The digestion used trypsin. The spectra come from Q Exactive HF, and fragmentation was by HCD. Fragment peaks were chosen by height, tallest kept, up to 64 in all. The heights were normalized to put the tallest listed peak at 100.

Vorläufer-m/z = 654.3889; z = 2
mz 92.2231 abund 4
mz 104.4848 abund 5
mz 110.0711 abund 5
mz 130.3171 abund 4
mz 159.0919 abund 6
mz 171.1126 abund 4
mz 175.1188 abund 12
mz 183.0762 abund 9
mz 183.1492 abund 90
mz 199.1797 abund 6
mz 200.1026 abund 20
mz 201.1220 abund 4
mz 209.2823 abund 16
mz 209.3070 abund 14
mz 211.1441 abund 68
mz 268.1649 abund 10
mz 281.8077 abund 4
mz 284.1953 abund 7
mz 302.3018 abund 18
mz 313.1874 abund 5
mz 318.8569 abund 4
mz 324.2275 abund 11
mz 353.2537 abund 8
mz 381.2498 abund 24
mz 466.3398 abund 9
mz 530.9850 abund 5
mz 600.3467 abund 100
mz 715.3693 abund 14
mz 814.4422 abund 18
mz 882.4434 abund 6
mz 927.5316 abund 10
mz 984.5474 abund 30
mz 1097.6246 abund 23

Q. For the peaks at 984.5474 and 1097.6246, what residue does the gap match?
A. With a residue mass of 113.0841, leucine or isoleucine (L/I) matches the gap of 113.0772.

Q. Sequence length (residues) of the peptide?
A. 12 residues long.

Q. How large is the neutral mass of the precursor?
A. The value is 1306.763 Da, the product of (m/z − 1.00728) and 2.

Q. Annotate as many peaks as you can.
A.
m/z 175.1188: y1
m/z 600.3467: y5
m/z 715.3693: y6
m/z 814.4422: y7
m/z 927.5316: y8
m/z 984.5474: y9
m/z 1097.6246: y10
m/z 211.1441: b2
m/z 324.2275: b3
m/z 381.2498: b4
m/z 183.1492: a2
m/z 353.2537: a4
m/z 171.1126: internal-LG
m/z 284.1953: internal-LLG

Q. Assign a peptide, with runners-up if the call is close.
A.
* PLLGIVDPLNTR 0.99